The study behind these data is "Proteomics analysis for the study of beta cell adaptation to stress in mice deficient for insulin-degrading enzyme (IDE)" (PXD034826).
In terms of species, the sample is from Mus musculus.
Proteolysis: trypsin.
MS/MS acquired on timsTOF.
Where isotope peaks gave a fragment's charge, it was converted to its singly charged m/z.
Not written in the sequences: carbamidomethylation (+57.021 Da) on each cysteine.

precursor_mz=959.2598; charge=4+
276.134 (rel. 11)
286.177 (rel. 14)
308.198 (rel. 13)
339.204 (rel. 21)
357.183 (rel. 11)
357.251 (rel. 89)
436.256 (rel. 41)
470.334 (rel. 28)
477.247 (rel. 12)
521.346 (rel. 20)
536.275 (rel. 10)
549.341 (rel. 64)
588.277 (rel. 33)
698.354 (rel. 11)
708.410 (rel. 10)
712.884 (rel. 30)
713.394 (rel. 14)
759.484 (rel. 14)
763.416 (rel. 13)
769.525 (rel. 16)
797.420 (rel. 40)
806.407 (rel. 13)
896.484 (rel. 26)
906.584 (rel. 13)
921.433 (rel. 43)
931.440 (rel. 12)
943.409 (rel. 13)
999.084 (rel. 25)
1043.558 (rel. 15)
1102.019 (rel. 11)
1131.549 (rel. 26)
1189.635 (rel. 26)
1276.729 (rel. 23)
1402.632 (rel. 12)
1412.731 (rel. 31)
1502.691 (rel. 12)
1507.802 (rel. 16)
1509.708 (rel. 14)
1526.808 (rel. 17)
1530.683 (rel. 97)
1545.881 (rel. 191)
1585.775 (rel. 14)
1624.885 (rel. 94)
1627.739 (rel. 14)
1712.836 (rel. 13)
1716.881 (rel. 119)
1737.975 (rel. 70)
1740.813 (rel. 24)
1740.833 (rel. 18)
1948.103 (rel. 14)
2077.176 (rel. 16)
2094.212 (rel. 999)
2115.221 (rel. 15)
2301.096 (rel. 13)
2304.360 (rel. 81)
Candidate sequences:
1. LSSSFGNLDPFGTGQPLPPLQIPQQSAQHSIVLPLK with a sodium ion in place of a proton (+21.982 Da); the site is not settled: 0.40
Matched peaks: y3 = 357.251; y4 = 470.334; y7 = 769.525; y8 = 906.584; y14 = 1545.881; y18++ = 999.084; y19 = 2094.212; y21 = 2304.360; b8 = 806.407; b9 = 943.409; b14 = 1402.632; b15 = 1530.683; b16 = 1627.739; b17 = 1740.813; y19-NH3 = 2077.176; b4-H2O = 357.183; a15 = 1502.691; a17 = 1712.836; int(PLP) = 308.198; int(QPL) = 339.204; int(QPLP) = 436.256; int(PPLQI) = 549.341; int(PFGTGQ) = 588.277